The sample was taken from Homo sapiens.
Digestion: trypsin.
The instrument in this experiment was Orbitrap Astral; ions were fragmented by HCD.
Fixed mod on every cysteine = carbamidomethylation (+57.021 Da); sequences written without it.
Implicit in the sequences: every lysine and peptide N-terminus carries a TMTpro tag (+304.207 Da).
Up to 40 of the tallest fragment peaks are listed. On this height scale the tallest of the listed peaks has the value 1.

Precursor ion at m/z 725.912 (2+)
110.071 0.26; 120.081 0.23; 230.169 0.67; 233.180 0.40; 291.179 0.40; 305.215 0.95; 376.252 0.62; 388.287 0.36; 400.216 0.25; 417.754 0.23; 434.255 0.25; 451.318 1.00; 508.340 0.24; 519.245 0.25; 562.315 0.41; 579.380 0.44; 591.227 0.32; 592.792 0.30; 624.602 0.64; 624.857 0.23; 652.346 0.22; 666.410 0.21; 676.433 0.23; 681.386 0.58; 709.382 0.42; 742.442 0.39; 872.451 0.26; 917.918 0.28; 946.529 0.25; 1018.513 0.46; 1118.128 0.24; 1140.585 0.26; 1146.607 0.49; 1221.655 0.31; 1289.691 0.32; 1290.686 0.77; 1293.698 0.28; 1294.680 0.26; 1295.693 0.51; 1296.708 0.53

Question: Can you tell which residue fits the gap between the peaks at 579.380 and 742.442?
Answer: The difference is 163.062, which corresponds to tyrosine (Y), residue mass 163.063.

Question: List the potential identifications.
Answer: AEGFYQK
Match confidence: almost certain

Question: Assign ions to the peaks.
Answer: imm(F) at 120.081, whole tag at 305.215, b(1) at 376.252, y(1) at 451.318, b(3) at 562.315, y(2) at 579.380, a(4) at 681.386, b(4) at 709.382, y(3) at 742.442, b(5) at 872.451, y(5) at 946.529

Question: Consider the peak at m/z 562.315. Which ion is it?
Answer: m/z: 562.315 | Ion: b(3) | Description: the first 3 residues (AEG), charge 1+

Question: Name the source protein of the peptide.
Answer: Microtubule-associated protein 1A (MAP1A, P78559), residues 677 to 683.

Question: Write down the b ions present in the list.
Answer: b1, b3, b4 and b5.

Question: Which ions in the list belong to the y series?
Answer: y1, y2, y3 and y5.